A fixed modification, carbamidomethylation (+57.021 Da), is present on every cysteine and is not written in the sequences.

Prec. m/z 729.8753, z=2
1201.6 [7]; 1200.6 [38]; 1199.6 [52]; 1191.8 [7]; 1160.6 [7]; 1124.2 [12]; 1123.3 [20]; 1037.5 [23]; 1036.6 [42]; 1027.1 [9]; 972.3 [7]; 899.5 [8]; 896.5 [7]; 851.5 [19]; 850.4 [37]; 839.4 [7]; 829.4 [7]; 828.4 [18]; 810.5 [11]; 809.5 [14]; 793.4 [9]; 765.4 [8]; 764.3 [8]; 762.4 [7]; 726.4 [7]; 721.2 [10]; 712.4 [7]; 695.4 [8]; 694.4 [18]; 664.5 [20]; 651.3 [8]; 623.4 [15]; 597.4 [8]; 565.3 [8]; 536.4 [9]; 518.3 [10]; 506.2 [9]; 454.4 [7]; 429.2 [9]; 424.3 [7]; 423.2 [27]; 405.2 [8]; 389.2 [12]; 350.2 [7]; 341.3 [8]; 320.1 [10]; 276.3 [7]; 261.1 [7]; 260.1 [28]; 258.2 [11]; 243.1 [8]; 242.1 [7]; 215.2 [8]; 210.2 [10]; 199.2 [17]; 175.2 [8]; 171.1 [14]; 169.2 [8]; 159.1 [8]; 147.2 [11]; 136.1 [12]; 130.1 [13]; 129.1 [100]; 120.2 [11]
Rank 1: MKYWGVASFLQ(deam)K
ID confidence: high, 99%
Alternatives: -
Elemental formula: C70H103N15O17S | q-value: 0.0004 | Protein: Retinol-binding protein 4 (RBP4, P02753) | Species: Homo sapiens | Observed mass: 1457.736 Da | Order taken from the database: none
Fragment ions:
120.2  immonium F
129.1  y1-18
136.1  immonium Y
147.2  y1
159.1  immonium W
242.1  b2-18
243.1  b2-17
258.2  y2-18
260.1  b2
276.3  y2
389.2  y3
405.2  b3-18
423.2  b3
424.3  b3 M+1
518.3  y4-18
536.4  y4
623.4  y5
664.5  y11^2
694.4  y6
695.4  y6 M+1
721.2  precursor-18^2
765.4  b6
793.4  y7
850.4  y8
851.5  y8 M+1
1036.6  y9
1037.5  y9 M+1
1199.6  y10
1200.6  y10 M+1

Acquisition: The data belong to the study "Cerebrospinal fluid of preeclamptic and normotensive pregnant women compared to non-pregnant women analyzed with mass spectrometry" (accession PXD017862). Organism of origin: Homo sapiens. CSF (1 mL) taken before anesthetic administration, centrifuged within one hour, stored at -80 °C; label-free LC-MS/MS on an Orbitrap Fusion Lumos. Sample details: material: cerebrospinal fluid. For digestion, trypsin was used. For these measurements the instrument was Orbitrap Fusion Lumos and fragmentation was done by HCD. Fragment m/z values are accurate only to about 0.5.